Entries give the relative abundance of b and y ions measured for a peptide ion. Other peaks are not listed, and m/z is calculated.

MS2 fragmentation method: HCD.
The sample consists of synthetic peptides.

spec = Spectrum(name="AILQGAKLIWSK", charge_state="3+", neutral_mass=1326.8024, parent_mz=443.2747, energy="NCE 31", mz=[1030.604, 902.546, 845.524, 795.509, 774.487, 646.392, 628.890, 572.348, 533.308, 515.806, 451.777, 423.266, 420.224, 387.747, 298.213, 234.145, 185.128, 147.113], intensity=[0.07, 0.81, 0.08, 0.02, 0.15, 0.27, 0.10, 1.00, 0.30, 0.33, 0.25, 0.02, 0.51, 0.04, 0.02, 0.55, 0.40, 0.28], ion=["y9", "y8", "y7", "b8", "y6", "y5", "y11++", "y10++", "y4", "y9++", "y8++", "y7++", "y3", "y6++", "b3", "y2", "b2", "y1"])

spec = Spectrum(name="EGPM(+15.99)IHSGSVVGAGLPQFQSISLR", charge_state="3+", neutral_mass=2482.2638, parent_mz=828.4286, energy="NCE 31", mz=[1408.689, 1373.754, 1316.732, 1295.605, 1245.695, 1167.546, 1110.525, 1075.589, 1011.456, 978.537, 912.388, 850.478, 817.404, 753.375, 703.410, 687.380, 681.302, 648.306, 619.795, 594.840, 584.277, 575.351, 555.766, 544.244, 538.298, 506.232, 488.319, 456.698, 375.235, 288.203, 284.124, 187.071, 175.119], intensity=[0.05, 0.05, 0.03, 0.08, 0.06, 0.02, 0.06, 1.00, 0.06, 0.09, 0.03, 0.24, 0.01, 0.01, 0.09, 0.02, 0.03, 0.05, 0.03, 0.02, 0.07, 0.08, 0.04, 0.02, 0.35, 0.06, 0.03, 0.02, 0.07, 0.03, 0.03, 0.02, 0.12], ion=["b15", "y13", "y12", "b14", "y11", "b12", "b11", "y9", "b10", "y8", "b9", "y7", "b17++", "b16++", "y6", "y13++", "b6", "b14++", "b13++", "y10++", "b12++", "y5", "b11++", "b5", "y9++", "b10++", "y4", "b9++", "y3", "y2", "b3", "b2", "y1"])

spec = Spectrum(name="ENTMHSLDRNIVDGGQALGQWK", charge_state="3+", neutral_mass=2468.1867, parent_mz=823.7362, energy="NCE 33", mz=[1158.590, 1063.034, 1059.522, 1004.979, 997.514, 944.495, 928.984, 919.926, 885.468, 884.408, 820.378, 771.413, 763.357, 702.393, 656.309, 631.356, 599.767, 518.272, 345.140, 333.192, 244.093, 147.113], intensity=[0.21, 0.23, 0.57, 0.21, 0.81, 0.82, 0.92, 0.55, 0.37, 0.82, 0.29, 0.33, 0.56, 0.23, 0.43, 0.39, 0.46, 0.68, 0.70, 1.00, 0.44, 0.61], ion=["y11", "y19++", "y10", "b19++", "y18++", "y9", "y17++", "b17++", "y16++", "b16++", "b15++", "y14++", "b13++", "y6", "b11++", "y5", "b10++", "y4", "b3", "y2", "b2", "y1"])

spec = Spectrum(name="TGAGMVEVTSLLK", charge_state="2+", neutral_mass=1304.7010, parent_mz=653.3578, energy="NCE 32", mz=[1204.661, 1147.639, 1076.602, 1019.581, 888.540, 846.403, 789.472, 745.355, 660.429, 646.286, 561.361, 517.244, 510.294, 460.313, 444.774, 418.175, 373.281, 287.135, 260.197, 230.114, 159.076, 147.113], intensity=[0.07, 0.15, 0.60, 0.22, 1.00, 0.01, 0.90, 0.02, 0.33, 0.02, 0.27, 0.08, 0.02, 0.16, 0.03, 0.19, 0.07, 0.22, 0.13, 0.23, 0.71, 0.12], ion=["y12", "y11", "y10", "y9", "y8", "b9", "y7", "b8", "y6", "b7", "y5", "b6", "y9++", "y4", "y8++", "b5", "y3", "b4", "y2", "b3", "b2", "y1"])

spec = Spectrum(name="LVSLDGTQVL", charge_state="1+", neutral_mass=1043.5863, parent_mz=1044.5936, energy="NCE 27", mz=[913.499, 832.441, 814.430, 745.409, 686.372, 632.325, 585.324, 528.303, 359.229, 300.192, 213.160, 132.102], intensity=[0.84, 0.20, 1.00, 0.17, 0.27, 0.08, 0.12, 0.39, 0.17, 0.29, 0.25, 0.05], ion=["b9", "y8", "b8", "y7", "b7", "y6", "b6", "b5", "y3", "b3", "b2", "y1"])